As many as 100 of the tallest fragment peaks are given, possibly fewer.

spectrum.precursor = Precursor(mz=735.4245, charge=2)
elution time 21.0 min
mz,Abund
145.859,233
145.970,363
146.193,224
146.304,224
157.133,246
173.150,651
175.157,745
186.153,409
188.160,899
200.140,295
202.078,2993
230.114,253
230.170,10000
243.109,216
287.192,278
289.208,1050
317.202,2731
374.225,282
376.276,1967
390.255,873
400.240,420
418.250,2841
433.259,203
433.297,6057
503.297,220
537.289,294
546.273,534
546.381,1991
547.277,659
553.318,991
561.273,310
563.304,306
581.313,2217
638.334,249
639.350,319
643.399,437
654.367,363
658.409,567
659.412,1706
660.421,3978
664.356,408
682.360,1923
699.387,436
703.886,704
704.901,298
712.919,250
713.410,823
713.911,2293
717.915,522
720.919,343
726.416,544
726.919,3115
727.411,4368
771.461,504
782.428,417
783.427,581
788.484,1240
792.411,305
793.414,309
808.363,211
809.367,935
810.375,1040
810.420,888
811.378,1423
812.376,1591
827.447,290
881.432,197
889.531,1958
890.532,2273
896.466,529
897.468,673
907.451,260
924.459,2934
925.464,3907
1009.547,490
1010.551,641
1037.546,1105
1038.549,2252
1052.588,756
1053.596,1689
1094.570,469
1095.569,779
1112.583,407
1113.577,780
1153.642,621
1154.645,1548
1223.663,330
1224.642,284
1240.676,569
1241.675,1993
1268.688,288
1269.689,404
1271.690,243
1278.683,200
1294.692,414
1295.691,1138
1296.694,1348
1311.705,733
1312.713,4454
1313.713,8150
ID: [TMT6plex]-STYTQNIGK[TMT6plex] (confidence 99%)
Modified residues: a TMT 6/10/11-plex tag on the N-terminus and a TMT 6/10/11-plex tag on K9
Formula: C59[13C]8H110N14[15N]2O20
Calculated mass: 1468.8291 Da
Precursor mass error: +3.6 ppm
Share of listed intensity explained: 43%
Bond coverage: 8 of 8
Measured neutral mass: 1468.834 Da
Order taken from the database: none
Explained peaks: intact tag (230.170) | y2 (433.297) | y4 (660.421) | b6 (924.459) | b2 (418.250) | b1 (317.202) | b3 (581.313) | y3 (546.381) | y1 (376.276) | y6 (889.531) | b4 (682.360) | y5 (788.484) | b7 (1037.546) | a1 (289.208) | a3 (553.318) | b5 (810.420) | a2 (390.255) | y7 (1052.588) | y8 (1153.642) | precursor-H2O++ (726.416) | a6 (896.466) | y5-NH3 (771.461) | a7 (1009.547) | b8 (1094.570) | y4-NH3 (643.399) | b2-H2O (400.240) | a5 (782.428) | b4-H2O (664.356) | a4 (654.367) | b5-H2O isotope (793.414) | b3-H2O (563.304) | b5-H2O (792.411)

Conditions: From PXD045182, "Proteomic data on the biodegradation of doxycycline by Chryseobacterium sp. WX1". The sample was sourced from Chryseobacterium sp. P567. The sample: strain: WX1; material: cells; time: 24 h; medium: doxycycline degradation medium. The enzyme used for digestion was trypsin. The instrument was Orbitrap Exploris 480, and the fragmentation method was HCD.